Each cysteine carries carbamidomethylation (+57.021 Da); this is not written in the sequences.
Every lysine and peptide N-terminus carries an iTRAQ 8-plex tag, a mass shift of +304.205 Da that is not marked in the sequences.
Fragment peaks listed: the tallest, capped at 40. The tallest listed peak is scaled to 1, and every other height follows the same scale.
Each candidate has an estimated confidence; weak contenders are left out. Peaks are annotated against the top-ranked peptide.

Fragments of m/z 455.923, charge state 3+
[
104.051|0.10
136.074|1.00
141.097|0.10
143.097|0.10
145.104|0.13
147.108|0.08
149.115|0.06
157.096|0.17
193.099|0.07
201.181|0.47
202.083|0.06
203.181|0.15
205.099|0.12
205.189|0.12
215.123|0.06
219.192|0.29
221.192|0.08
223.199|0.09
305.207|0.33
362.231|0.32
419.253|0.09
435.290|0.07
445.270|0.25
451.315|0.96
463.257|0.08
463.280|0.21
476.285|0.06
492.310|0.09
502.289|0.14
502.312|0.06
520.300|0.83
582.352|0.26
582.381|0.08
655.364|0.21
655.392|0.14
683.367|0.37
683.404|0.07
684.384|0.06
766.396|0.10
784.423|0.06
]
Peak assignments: 451.315 (y1 +K), 582.352 (y2 +M), 683.404 (y3 +T), 362.231 (b1 +G), 463.280 (b2 +T), 520.300 (b3 +G), 683.367 (b4 +Y), 784.423 (b5 +T), 445.270 (b2-H2O), 502.289 (b3-H2O), 766.396 (b5-H2O), 435.290 (a2), 492.310 (a3), 655.364 (a4), 104.051 (immonium M), 136.074 (immonium Y)
Suggested sequence: GTGYTMK [99%]
Calculated monoisotopic mass: 1364.7583 Da | Cleavages seen: 6 of 6 | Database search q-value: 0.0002 | Neutral mass: 1364.747 Da

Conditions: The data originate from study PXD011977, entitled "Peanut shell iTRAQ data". Organism: Arachis hypogaea. Sample conditions: run type: fraction series; material: shell; extract: high-pH reversed-phase peptide fraction; itraq channels: mixed treatment conditions. The protein sample was treated with trypsin for digestion. The experiment used TripleTOF 5600 as its mass spectrometer.